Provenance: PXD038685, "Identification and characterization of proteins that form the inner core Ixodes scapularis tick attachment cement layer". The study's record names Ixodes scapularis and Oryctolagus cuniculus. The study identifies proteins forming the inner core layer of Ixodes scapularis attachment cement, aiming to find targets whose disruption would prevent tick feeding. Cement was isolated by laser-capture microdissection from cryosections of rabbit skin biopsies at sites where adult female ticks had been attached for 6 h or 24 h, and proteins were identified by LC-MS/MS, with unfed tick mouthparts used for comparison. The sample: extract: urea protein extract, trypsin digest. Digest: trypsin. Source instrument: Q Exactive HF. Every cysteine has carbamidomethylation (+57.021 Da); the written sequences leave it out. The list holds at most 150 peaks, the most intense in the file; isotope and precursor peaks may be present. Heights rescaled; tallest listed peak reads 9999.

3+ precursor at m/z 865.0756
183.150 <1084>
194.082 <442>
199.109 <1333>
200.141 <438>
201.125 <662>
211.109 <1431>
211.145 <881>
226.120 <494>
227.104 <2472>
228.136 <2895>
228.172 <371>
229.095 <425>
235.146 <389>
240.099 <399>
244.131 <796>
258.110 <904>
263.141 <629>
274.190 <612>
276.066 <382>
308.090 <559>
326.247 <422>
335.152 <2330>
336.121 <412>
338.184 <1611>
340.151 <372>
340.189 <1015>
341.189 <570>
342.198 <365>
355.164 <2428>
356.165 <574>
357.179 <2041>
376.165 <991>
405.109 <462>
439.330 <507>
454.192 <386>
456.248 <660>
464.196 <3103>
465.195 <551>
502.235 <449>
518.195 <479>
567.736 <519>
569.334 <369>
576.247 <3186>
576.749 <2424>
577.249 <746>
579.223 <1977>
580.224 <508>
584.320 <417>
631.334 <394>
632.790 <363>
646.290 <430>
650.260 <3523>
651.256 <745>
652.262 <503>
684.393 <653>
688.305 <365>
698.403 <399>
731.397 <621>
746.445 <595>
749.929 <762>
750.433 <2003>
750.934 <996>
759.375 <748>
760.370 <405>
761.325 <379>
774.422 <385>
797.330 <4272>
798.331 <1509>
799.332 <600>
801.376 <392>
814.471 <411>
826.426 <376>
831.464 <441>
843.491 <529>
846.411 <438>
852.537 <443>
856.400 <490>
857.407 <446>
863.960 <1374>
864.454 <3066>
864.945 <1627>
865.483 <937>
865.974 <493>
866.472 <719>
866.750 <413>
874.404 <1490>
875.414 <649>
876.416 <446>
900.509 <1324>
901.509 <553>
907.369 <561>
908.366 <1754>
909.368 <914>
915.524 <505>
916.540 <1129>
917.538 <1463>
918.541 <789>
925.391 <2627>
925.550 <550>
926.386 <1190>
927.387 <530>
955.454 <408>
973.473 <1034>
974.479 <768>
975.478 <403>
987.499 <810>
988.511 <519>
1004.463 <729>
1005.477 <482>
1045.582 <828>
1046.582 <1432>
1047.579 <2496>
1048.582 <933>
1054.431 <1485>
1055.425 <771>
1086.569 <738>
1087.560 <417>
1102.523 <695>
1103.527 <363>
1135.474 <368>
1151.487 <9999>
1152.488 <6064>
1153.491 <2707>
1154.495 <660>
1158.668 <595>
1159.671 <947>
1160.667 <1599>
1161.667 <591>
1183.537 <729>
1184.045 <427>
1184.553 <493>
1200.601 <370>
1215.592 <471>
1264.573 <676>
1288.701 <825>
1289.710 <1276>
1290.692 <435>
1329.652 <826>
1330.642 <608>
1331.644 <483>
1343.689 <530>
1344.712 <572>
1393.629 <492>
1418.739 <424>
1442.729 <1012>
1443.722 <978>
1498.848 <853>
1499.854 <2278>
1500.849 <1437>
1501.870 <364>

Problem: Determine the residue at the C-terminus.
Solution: Arginine [R].

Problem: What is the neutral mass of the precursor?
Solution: Subtract 1.00728 from the m/z and multiply the result by 3: 2592.205 Da.

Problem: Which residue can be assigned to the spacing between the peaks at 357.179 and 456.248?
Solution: The separation is 99.069, consistent with valine (V) at residue mass 99.068.

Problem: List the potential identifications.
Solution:
* VQEVLDKLCDELPEQFADECR (0.99)

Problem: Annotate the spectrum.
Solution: 1151.487 y9 | 1152.488 y9+i | 797.330 y6 | 650.260 y5 | 576.247 y9^2 | 464.196 y3 | 228.136 b2 | 1153.491 y9+2i | 925.391 y7 | 227.104 int. PE | 355.164 int. PEQ | 576.749 y9^2+i | 335.152 y2 | 357.179 b3 | 579.223 y4 | 908.366 y7-NH3 | 798.331 y6+i | 1054.431 y8 | 211.109 b2-NH3 | 199.109 int. PE-CO | 183.150 int. LP-CO | 340.189 int. ELP | 1442.729 b12 | 1443.722 b12+i | 909.368 y7-NH3+i | 258.110 int. QE | 211.145 int. LP | 1329.652 b11 | 244.131 int. DK | 577.249 y9^2+2i | 1183.537 y19^2 | 1264.573 y10 | 456.248 b4 | 1154.495 y9+3i | 799.332 y6+2i | 356.165 int. PEQ+i | 925.550 b8 | 567.736 y9-NH3^2 | 580.224 y4+i | 1184.553 y19^2+2i | 518.195 int. LCDE | 405.109 int. CDE | 502.235 int. PEQF | 200.141 a2 | 1184.045 y19^2+i | 240.099 int. QE-H2O | 454.192 y7-H2O^2 | 276.066 int. CD | 340.151 b3-NH3 | 1200.601 b10 | 569.334 b5 | 688.305 y11-H2O^2 | 632.790 y10^2

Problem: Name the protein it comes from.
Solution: Pulmonary surfactant-associated protein B (A0A4D5RQI8, Ixodes scapularis), residues 1202 to 1222; number of other genes with the same peptide: 2.

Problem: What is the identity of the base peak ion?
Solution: m/z 1151.487 represents y9, namely the last 9 residues (PEQFADECR), charge 1+.

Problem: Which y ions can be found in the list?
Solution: y2, y3, y4, y5, y6, y7, y8, y9, y10 and y19.

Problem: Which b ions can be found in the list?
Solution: b2, b3, b4, b5, b8, b10, b11 and b12.